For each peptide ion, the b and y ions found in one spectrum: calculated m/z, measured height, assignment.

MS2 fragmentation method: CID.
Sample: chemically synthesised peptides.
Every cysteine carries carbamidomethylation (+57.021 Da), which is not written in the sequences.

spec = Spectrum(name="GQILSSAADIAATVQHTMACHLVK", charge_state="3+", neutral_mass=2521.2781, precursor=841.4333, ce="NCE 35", peak_list=[(299.1714, 0.075, "b3"), (359.2653, 0.002, "y3"), (364.1996, 0.002, "y6 2+"), (412.2554, 0.039, "b4"), (480.2437, 0.005, "y8 2+"), (496.3242, 0.003, "y4"), (499.2875, 0.026, "b5"), (548.7731, 0.004, "y9 2+"), (586.3195, 0.015, "b6"), (612.8024, 0.004, "y10 2+"), (656.3549, 0.014, "y5"), (657.3566, 0.031, "b7"), (712.8605, 0.024, "y12 2+"), (727.3920, 0.010, "y6"), (728.3937, 0.020, "b8"), (748.3790, 0.072, "y13 2+"), (782.4099, 0.005, "b16 2+"), (783.8976, 0.071, "y14 2+"), (832.9338, 0.035, "b17 2+"), (858.4324, 0.009, "y7"), (897.9531, 0.139, "y16 2+"), (898.4540, 0.139, "b18 2+"), (933.4717, 0.371, "y17 2+"), (933.9725, 0.371, "b19 2+"), (956.5048, 0.020, "b10"), (968.9902, 0.232, "y18 2+"), (1012.5062, 0.402, "y19 2+"), (1027.5419, 0.015, "b11"), (1056.0222, 1.000, "y20 2+"), (1082.5173, 0.015, "b21 2+"), (1096.5391, 0.010, "y9"), (1098.5790, 0.009, "b12"), (1112.5643, 0.843, "y21 2+"), (1169.1063, 0.403, "y22 2+"), (1199.6266, 0.004, "b13"), (1224.5977, 0.004, "y10"), (1424.7137, 0.002, "y12"), (1426.7537, 0.002, "b15"), (1495.7509, 0.001, "y13"), (1866.9379, 0.001, "b19"), (1936.9731, 0.001, "y18")])

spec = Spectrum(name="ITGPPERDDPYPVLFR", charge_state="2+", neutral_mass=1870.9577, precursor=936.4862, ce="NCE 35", peak_list=[(272.1605, 0.002, "b3"), (322.1874, 0.001, "y2"), (369.2133, 0.003, "b4"), (433.7220, 0.001, "b8 2+"), (435.2714, 0.006, "y3"), (466.2660, 0.001, "b5"), (491.2354, 0.003, "b9 2+"), (503.7715, 0.001, "y8 2+"), (534.3398, 0.003, "y4"), (539.7618, 0.003, "b10 2+"), (561.2849, 0.002, "y9 2+"), (595.3086, 0.003, "b6"), (621.2935, 0.003, "b11 2+"), (631.3926, 0.021, "y5"), (639.3355, 0.029, "y10 2+"), (669.8199, 0.002, "b12 2+"), (719.3541, 0.008, "b13 2+"), (751.4097, 0.013, "b7"), (752.3832, 0.006, "y12 2+"), (775.8961, 0.001, "b14 2+"), (794.4559, 0.014, "y6"), (800.9095, 0.017, "y13 2+"), (829.4203, 0.018, "y14 2+"), (849.4303, 0.010, "b15 2+"), (866.4366, 0.078, "b8"), (879.9441, 0.011, "y15 2+"), (891.5087, 1.000, "y7"), (981.4636, 0.852, "b9"), (1006.5356, 0.052, "y8"), (1078.5164, 0.004, "b10"), (1121.5626, 0.011, "y9"), (1241.5797, 0.028, "b11"), (1277.6637, 0.002, "y10"), (1338.6324, 0.002, "b12"), (1406.7063, 0.001, "y11"), (1437.7009, 0.009, "b13"), (1550.7849, 0.004, "b14"), (1600.8118, 0.001, "y13"), (1657.8333, 0.001, "y14"), (1697.8534, 0.014, "b15"), (1758.8810, 0.001, "y15")])

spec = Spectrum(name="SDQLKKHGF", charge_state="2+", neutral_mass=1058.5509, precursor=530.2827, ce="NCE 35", peak_list=[(166.0863, 0.050, "y1"), (203.0663, 0.105, "b2"), (223.1077, 0.214, "y2"), (331.1248, 0.338, "b3"), (350.7030, 0.002, "b6 2+"), (360.1666, 1.000, "y3"), (365.2239, 0.021, "y6 2+"), (419.2325, 0.360, "b7 2+"), (429.2532, 0.772, "y7 2+"), (444.2089, 0.394, "b4"), (447.7432, 0.642, "b8 2+"), (486.7667, 0.156, "y8 2+"), (488.2616, 0.432, "y4"), (572.3038, 0.085, "b5"), (616.3566, 0.515, "y5"), (700.3988, 0.609, "b6"), (729.4406, 0.381, "y6"), (837.4577, 0.010, "b7"), (857.4992, 0.025, "y7"), (894.4792, 0.008, "b8"), (972.5261, 0.002, "y8")])

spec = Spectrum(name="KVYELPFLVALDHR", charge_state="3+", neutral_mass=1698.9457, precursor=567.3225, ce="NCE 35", peak_list=[(175.1190, 0.037, "y1"), (196.1206, 0.001, "b3 2+"), (214.1060, 0.005, "y3 2+"), (228.1707, 0.025, "b2"), (270.6481, 0.038, "y4 2+"), (306.1666, 0.100, "y5 2+"), (312.1779, 0.367, "y2"), (317.1840, 0.003, "b5 2+"), (355.7008, 0.167, "y6 2+"), (365.7103, 0.050, "b6 2+"), (391.2340, 0.023, "b3"), (412.2429, 0.064, "y7 2+"), (427.2048, 0.182, "y3"), (439.2445, 0.026, "b7 2+"), (495.7866, 0.086, "b8 2+"), (520.2766, 0.084, "b4"), (534.3035, 0.136, "y9 2+"), (540.2889, 0.405, "y4"), (545.3208, 0.184, "b9 2+"), (580.8394, 0.064, "b10 2+"), (590.8455, 0.096, "y10 2+"), (611.3260, 0.653, "y5"), (633.3607, 0.154, "b5"), (637.3813, 0.026, "b11 2+"), (655.3668, 0.108, "y11 2+"), (694.8948, 0.016, "b12 2+"), (710.3944, 0.382, "y6"), (730.4134, 0.056, "b6"), (736.8984, 0.507, "y12 2+"), (763.4243, 0.079, "b13 2+"), (786.4327, 1.000, "y13 2+"), (823.4785, 0.071, "y7"), (877.4818, 0.310, "b7"), (970.5469, 0.022, "y8"), (990.5659, 0.290, "b8"), (1067.5996, 0.103, "y9"), (1089.6343, 0.045, "b9"), (1160.6714, 0.027, "b10"), (1180.6837, 0.007, "y10"), (1273.7555, 0.002, "b11"), (1309.7263, 0.002, "y11"), (1388.7825, 0.015, "b12"), (1472.7897, 0.001, "y12")])

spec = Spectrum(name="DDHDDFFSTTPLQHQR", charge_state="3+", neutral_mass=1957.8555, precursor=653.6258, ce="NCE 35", peak_list=[(220.6219, 0.012, "y3 2+"), (231.0612, 0.004, "b2"), (242.0771, 0.005, "b4 2+"), (299.5906, 0.005, "b5 2+"), (303.1775, 0.061, "y2"), (341.1932, 0.045, "y5 2+"), (368.1201, 0.043, "b3"), (389.7196, 0.447, "y6 2+"), (440.2365, 0.264, "y3"), (440.2434, 0.264, "y7 2+"), (446.6590, 0.037, "b7 2+"), (483.1470, 0.050, "b4"), (490.1750, 0.063, "b8 2+"), (490.7672, 0.063, "y8 2+"), (534.2833, 0.077, "y9 2+"), (540.6989, 0.038, "b9 2+"), (568.2950, 0.162, "y4"), (591.2227, 0.022, "b10 2+"), (598.1740, 0.063, "b5"), (607.8174, 0.022, "y10 2+"), (639.7491, 0.032, "b11 2+"), (681.3517, 0.150, "y11 2+"), (681.3791, 0.150, "y5"), (696.2911, 0.004, "b12 2+"), (738.8651, 0.072, "y12 2+"), (745.2424, 0.081, "b6"), (760.3204, 0.013, "b13 2+"), (778.4318, 1.000, "y6"), (796.3786, 0.169, "y13 2+"), (864.9081, 0.070, "y14 2+"), (879.4796, 0.114, "y7"), (892.3108, 0.145, "b7"), (979.3428, 0.093, "b8"), (980.5272, 0.085, "y8"), (1067.5592, 0.018, "y9"), (1080.3905, 0.033, "b9"), (1181.4382, 0.065, "b10"), (1278.4910, 0.005, "b11"), (1361.6960, 0.002, "y11"), (1391.5750, 0.003, "b12"), (1519.6335, 0.011, "b13")])

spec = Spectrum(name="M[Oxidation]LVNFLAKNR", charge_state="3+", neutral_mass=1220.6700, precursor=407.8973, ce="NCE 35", peak_list=[(145.0846, 0.001, "y2 2+"), (175.1190, 0.014, "y1"), (209.1321, 0.014, "y3 2+"), (244.6506, 0.090, "y4 2+"), (261.1267, 0.118, "b2"), (289.1619, 0.033, "y2"), (301.1927, 0.024, "y5 2+"), (360.1952, 0.052, "b3"), (374.7269, 0.059, "y6 2+"), (417.2568, 0.024, "y3"), (431.7483, 0.347, "y7 2+"), (467.2650, 0.013, "b8 2+"), (474.2381, 0.016, "b4"), (481.2825, 1.000, "y8 2+"), (488.2939, 0.087, "y4"), (524.2864, 0.004, "b9 2+"), (537.8246, 0.262, "y9 2+"), (601.3780, 0.014, "y5"), (621.3065, 0.024, "b5"), (734.3906, 0.004, "b6"), (748.4464, 0.004, "y6"), (805.4277, 0.002, "b7"), (862.4894, 0.001, "y7"), (933.5226, 0.001, "b8"), (961.5578, 0.001, "y8")])

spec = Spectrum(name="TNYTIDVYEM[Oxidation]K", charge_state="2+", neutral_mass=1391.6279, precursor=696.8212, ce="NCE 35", peak_list=[(216.0979, 0.115, "b2"), (294.1482, 0.068, "y2"), (343.1649, 0.002, "y5 2+"), (379.1612, 0.177, "b3"), (400.6784, 0.005, "y6 2+"), (423.1908, 0.143, "y3"), (457.2204, 0.004, "y7 2+"), (480.2089, 0.146, "b4"), (586.2542, 0.633, "y4"), (589.2759, 0.186, "y9 2+"), (593.2930, 0.139, "b5"), (646.2974, 0.036, "y10 2+"), (685.3225, 0.173, "y5"), (708.3199, 0.038, "b6"), (800.3495, 1.000, "y6"), (807.3883, 0.149, "b7"), (913.4335, 0.549, "y7"), (970.4517, 0.075, "b8"), (1014.4812, 0.686, "y8"), (1099.4943, 0.036, "b9"), (1177.5446, 0.628, "y9"), (1246.5297, 0.036, "b10"), (1291.5875, 0.003, "y10")])

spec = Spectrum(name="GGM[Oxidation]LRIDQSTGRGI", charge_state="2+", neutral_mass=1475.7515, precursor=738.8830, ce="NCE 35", peak_list=[(262.0856, 0.007, "b3"), (345.2245, 0.005, "y3"), (375.1697, 0.007, "b4"), (402.2459, 0.035, "y4"), (444.2238, 0.001, "b8 2+"), (503.2936, 0.037, "y5"), (531.2708, 0.031, "b5"), (538.2637, 0.006, "b10 2+"), (551.8018, 0.020, "y10 2+"), (590.3256, 0.045, "y6"), (608.3439, 0.078, "y11 2+"), (644.8250, 0.135, "b12 2+"), (673.3357, 0.062, "b13 2+"), (710.3723, 0.044, "y13 2+"), (718.3842, 1.000, "y7"), (759.3818, 0.667, "b7"), (833.4112, 0.061, "y8"), (887.4404, 0.032, "b8"), (946.4952, 0.058, "y9"), (974.4724, 0.023, "b9"), (1075.5200, 0.016, "b10"), (1132.5415, 0.008, "b11"), (1288.6427, 0.002, "b12")])

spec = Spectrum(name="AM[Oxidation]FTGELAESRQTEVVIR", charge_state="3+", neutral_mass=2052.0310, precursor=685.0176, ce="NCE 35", peak_list=[(219.0798, 0.040, "b2"), (288.2030, 0.003, "y2"), (308.1949, 0.001, "y5 2+"), (358.7187, 0.001, "y6 2+"), (366.1482, 0.018, "b3"), (387.2714, 0.007, "y3"), (467.1959, 0.024, "b4"), (486.3398, 0.018, "y4"), (500.7986, 0.010, "y8 2+"), (524.2173, 0.005, "b5"), (544.3146, 0.043, "y9 2+"), (605.2820, 0.016, "b11 2+"), (608.8359, 0.044, "y10 2+"), (615.3824, 0.013, "y5"), (644.3544, 0.058, "y11 2+"), (653.2599, 0.024, "b6"), (700.8964, 0.060, "y12 2+"), (716.4301, 0.016, "y6"), (719.8352, 0.006, "b13 2+"), (765.4177, 0.039, "y13 2+"), (766.3440, 0.015, "b7"), (784.3565, 0.009, "b14 2+"), (793.9285, 0.240, "y14 2+"), (833.8907, 0.004, "b15 2+"), (837.3811, 0.012, "b8"), (844.4523, 0.269, "y15 2+"), (844.4887, 0.269, "y7"), (883.4249, 0.004, "b16 2+"), (917.9865, 1.000, "y16 2+"), (939.9669, 0.018, "b17 2+"), (966.4237, 0.005, "b9"), (991.5042, 0.001, "y17 2+"), (1000.5898, 0.002, "y8"), (1053.4557, 0.002, "b10"), (1087.6218, 0.001, "y9"), (1438.6631, 0.001, "b13")])

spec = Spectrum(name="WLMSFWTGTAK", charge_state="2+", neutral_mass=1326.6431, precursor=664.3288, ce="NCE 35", peak_list=[(218.1499, 0.009, "y2"), (239.1370, 0.001, "y5 2+"), (300.1707, 0.264, "b2"), (319.1976, 0.019, "y3"), (332.1767, 0.006, "y6 2+"), (376.2191, 0.064, "y4"), (405.7109, 0.002, "y7 2+"), (431.2112, 0.076, "b3"), (449.2269, 0.002, "y8 2+"), (477.2667, 0.104, "y5"), (514.7471, 0.028, "y9 2+"), (518.2432, 0.037, "b4"), (571.2892, 0.008, "y10 2+"), (810.4145, 0.163, "y7"), (851.3909, 0.033, "b6"), (897.4465, 0.442, "y8"), (952.4386, 0.022, "b7"), (1009.4600, 0.012, "b8"), (1028.4869, 1.000, "y9"), (1110.5077, 0.011, "b9"), (1141.5710, 0.047, "y10"), (1181.5448, 0.018, "b10")])

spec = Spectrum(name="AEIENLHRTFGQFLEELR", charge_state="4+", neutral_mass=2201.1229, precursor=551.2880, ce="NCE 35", peak_list=[(175.1190, 0.015, "y1"), (201.0870, 0.028, "b2"), (209.1264, 0.002, "y3 2+"), (273.6477, 0.008, "y4 2+"), (288.2030, 0.117, "y2"), (314.1711, 0.003, "b3"), (321.8384, 0.001, "b8 3+"), (330.1898, 0.045, "y5 2+"), (355.5210, 0.002, "b9 3+"), (403.7240, 0.031, "y6 2+"), (404.2034, 0.031, "b7 2+"), (404.5438, 0.005, "b10 3+"), (417.2456, 0.115, "y3"), (423.5509, 0.001, "b11 3+"), (443.2137, 0.001, "b4"), (466.2371, 0.069, "b12 3+"), (467.7533, 0.006, "y7 2+"), (496.2640, 0.001, "y8 2+"), (511.6038, 0.003, "y12 3+"), (515.2599, 0.103, "b13 3+"), (532.7778, 0.003, "b9 2+"), (546.2882, 0.349, "y4"), (587.3128, 0.005, "y14 3+"), (595.9688, 0.059, "b15 3+"), (620.3220, 0.003, "y10 2+"), (630.3270, 0.037, "y15 3+"), (634.8228, 0.003, "b11 2+"), (638.9830, 0.017, "b16 3+"), (659.3723, 0.083, "y5"), (668.0217, 0.414, "y16 3+"), (670.3406, 0.002, "b6"), (676.6777, 0.003, "b17 3+"), (698.8521, 0.404, "b12 2+"), (711.0359, 0.016, "y17 3+"), (766.9020, 0.001, "y12 2+"), (772.3862, 1.000, "b13 2+"), (806.4407, 0.019, "y6"), (807.3995, 0.010, "b7"), (828.9283, 0.093, "b14 2+"), (880.4656, 0.001, "y14 2+"), (893.4496, 0.019, "b15 2+"), (957.9709, 0.004, "b16 2+"), (991.5208, 0.001, "y8"), (1001.5289, 0.001, "y16 2+"), (1064.5483, 0.001, "b9"), (1066.0502, 0.001, "y17 2+"), (1211.6167, 0.001, "b10")])

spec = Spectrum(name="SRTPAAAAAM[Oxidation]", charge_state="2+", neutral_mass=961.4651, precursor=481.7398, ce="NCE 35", peak_list=[(166.0532, 0.522, "y1"), (237.0903, 0.453, "y2"), (244.1404, 0.041, "b2"), (257.1426, 0.003, "b5 2+"), (308.1275, 0.447, "y3"), (328.1797, 0.008, "b7 2+"), (345.1881, 0.122, "b3"), (363.6983, 0.094, "b8 2+"), (379.1646, 0.264, "y4"), (399.2169, 0.290, "b9 2+"), (450.2017, 0.325, "y5"), (513.2780, 0.121, "b5"), (521.2388, 0.008, "y6"), (584.3151, 0.337, "b6"), (618.2916, 0.110, "y7"), (655.3522, 0.601, "b7"), (719.3392, 0.061, "y8"), (726.3893, 0.690, "b8"), (797.4265, 1.000, "b9"), (875.4404, 0.001, "y9")])

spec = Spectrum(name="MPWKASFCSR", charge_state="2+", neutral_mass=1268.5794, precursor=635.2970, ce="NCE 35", peak_list=[(229.1005, 0.016, "b2"), (262.1510, 0.020, "y2"), (351.1756, 0.004, "b6 2+"), (364.1632, 0.004, "y6 2+"), (415.1798, 0.244, "b3"), (422.1816, 0.046, "y3"), (428.2107, 0.069, "y7 2+"), (504.7251, 0.014, "b8 2+"), (521.2504, 0.394, "y8 2+"), (543.2748, 0.140, "b4"), (548.2411, 0.031, "b9 2+"), (569.7767, 0.510, "y9 2+"), (614.3119, 0.194, "b5"), (656.2820, 0.376, "y5"), (701.3439, 0.033, "b6"), (727.3192, 1.000, "y6"), (848.4124, 0.018, "b7"), (855.4141, 0.444, "y7"), (1008.4430, 0.016, "b8"), (1041.4934, 0.188, "y8"), (1095.4750, 0.025, "b9"), (1138.5463, 0.047, "y9")])

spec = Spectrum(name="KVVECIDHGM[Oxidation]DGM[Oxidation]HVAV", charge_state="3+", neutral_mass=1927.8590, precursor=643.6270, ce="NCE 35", peak_list=[(189.1234, 0.018, "y2"), (213.1290, 0.007, "y4 2+"), (228.1707, 0.025, "b2"), (288.1918, 0.020, "y3"), (315.1574, 0.009, "y6 2+"), (327.2391, 0.025, "b3"), (365.2018, 0.004, "b6 2+"), (425.2507, 0.041, "y4"), (446.1886, 0.008, "y8 2+"), (456.2816, 0.046, "b4"), (474.6993, 0.025, "y9 2+"), (491.2448, 0.091, "b8 2+"), (519.7555, 0.063, "b9 2+"), (543.2288, 0.114, "y10 2+"), (600.7422, 0.096, "y11 2+"), (629.3076, 0.148, "y6"), (650.7867, 0.129, "b11 2+"), (657.2843, 0.017, "y12 2+"), (679.2974, 0.029, "b12 2+"), (729.3964, 0.038, "b6"), (737.2996, 0.109, "y13 2+"), (744.3345, 0.099, "y7"), (752.8151, 0.126, "b13 2+"), (801.8209, 0.083, "y14 2+"), (821.3445, 1.000, "b14 2+"), (844.4233, 0.138, "b7"), (851.3551, 0.596, "y15 2+"), (870.8787, 0.339, "b15 2+"), (891.3699, 0.070, "y8"), (900.8893, 0.691, "y16 2+"), (906.3973, 0.307, "b16 2+"), (948.3914, 0.059, "y9"), (981.4822, 0.019, "b8"), (1038.5037, 0.012, "b9"), (1085.4503, 0.014, "y10"), (1185.5391, 0.001, "b10"), (1200.4772, 0.005, "y11"), (1300.5660, 0.005, "b11"), (1313.5613, 0.002, "y12"), (1357.5875, 0.002, "b12"), (1504.6229, 0.001, "b13")])